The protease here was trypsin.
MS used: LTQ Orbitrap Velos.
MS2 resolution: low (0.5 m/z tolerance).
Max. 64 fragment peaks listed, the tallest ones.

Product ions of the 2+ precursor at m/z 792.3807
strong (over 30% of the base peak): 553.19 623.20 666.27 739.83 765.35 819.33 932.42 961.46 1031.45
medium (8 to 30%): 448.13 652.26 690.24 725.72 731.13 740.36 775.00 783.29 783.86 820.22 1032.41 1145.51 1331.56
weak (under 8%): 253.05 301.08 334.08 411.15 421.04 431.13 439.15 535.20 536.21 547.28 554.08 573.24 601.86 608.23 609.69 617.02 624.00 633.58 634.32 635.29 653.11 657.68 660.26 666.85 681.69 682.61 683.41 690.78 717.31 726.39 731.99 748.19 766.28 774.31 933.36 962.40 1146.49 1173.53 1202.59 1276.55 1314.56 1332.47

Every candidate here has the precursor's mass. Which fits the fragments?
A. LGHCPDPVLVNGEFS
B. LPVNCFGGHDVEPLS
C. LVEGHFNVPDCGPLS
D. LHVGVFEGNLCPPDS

Result: A, LGHCPDPVLVNGEFS.

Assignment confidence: secure
Ions assigned: 253.05 y2+ | 411.15 b4+ | 421.04 y4-H2O+ | 439.15 y4+ | 535.20 y5-H2O+ | 553.19 y5+ | 554.08 y5+ isotope | 623.20 b6+ | 624.00 b6+ isotope | 634.32 y6-H2O+ | 652.26 y6+ | 653.11 y6+ isotope | 666.27 b13++ | 739.83 b14++ | 765.35 y7+ | 766.28 y7+ isotope | 783.29 parent-H2O++ | 819.33 b8+ | 820.22 b8+ isotope | 932.42 b9+ | 933.36 b9+ isotope | 961.46 y9+ | 962.40 y9+ isotope | 1031.45 b10+ | 1032.41 b10+ isotope | 1145.51 b11+ | 1146.49 b11+ isotope | 1173.53 y11+ | 1202.59 b12+ | 1276.55 y12+ | 1314.56 b13-NH3+ | 1331.56 b13+ | 1332.47 b13+ isotope